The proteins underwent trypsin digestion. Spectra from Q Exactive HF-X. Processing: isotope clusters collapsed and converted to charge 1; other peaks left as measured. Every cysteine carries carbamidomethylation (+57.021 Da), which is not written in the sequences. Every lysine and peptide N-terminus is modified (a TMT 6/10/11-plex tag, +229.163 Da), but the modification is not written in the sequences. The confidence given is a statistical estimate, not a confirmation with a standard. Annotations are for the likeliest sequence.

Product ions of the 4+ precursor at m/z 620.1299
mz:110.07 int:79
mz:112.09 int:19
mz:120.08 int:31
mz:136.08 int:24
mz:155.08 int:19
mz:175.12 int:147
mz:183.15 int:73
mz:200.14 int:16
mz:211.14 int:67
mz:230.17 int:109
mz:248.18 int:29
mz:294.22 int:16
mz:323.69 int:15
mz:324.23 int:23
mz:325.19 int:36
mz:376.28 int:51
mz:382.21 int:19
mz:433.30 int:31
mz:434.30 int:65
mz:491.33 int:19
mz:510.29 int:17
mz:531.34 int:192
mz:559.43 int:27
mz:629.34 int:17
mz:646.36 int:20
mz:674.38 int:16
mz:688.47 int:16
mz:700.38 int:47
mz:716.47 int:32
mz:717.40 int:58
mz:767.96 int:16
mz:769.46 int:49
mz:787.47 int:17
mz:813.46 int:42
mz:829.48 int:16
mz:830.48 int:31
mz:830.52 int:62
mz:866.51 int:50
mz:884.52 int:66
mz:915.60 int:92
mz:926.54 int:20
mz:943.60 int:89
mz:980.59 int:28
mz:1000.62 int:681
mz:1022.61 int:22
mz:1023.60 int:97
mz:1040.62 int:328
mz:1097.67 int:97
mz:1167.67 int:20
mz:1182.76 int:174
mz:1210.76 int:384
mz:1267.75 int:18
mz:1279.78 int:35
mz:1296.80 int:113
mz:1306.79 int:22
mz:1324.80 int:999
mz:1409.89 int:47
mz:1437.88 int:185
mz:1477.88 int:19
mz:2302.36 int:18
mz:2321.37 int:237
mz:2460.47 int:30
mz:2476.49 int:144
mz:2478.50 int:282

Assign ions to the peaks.
175.12: y(1) | 531.34: y(4) | 646.36: y(5) | 323.69: y(5)(2+) | 717.40: y(6) | 830.48: y(7) | 1040.62: y(9) | 1267.75: y(11) | 1477.88: y(13) | 767.96: y(14)(2+) | 294.22: b(1)(2+) | 716.47: b(2) | 830.52: b(4) | 943.60: b(5) | 1000.62: b(6) | 1097.67: b(7) | 1210.76: b(8) | 1324.80: b(9) | 1437.88: b(10) | 629.34: y(5)-17 | 700.38: y(6)-17 | 813.46: y(7)-17 | 926.54: y(8)-17 | 1022.61: y(9)-18 | 1023.60: y(9)-17 | 1306.79: b(9)-18 | 559.43: a(1) | 688.47: a(2) | 915.60: a(5) | 1182.76: a(8) | 1296.80: a(9) | 1409.89: a(10) | 155.08: internal GP | 183.15: internal PL-28 | 211.14: internal PL | 324.23: internal IPL | 325.19: internal PLN | 382.21: internal GPLN | 510.29: internal PLLAD | 112.09: immonium R-17 | 230.17: intact tag

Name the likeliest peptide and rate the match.
KEGGLGPLNIPLLADVTRR (prob. 99%)

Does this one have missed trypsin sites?
2, C-terminal to K1 and R18.

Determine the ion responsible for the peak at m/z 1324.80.
The m/z 1324.80 peak is b(9), meaning the first 9 residues (KEGGLGPLN), charge 1+.

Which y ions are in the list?
y1, y4, y5, y6, y7, y9, y11, y13 and y14.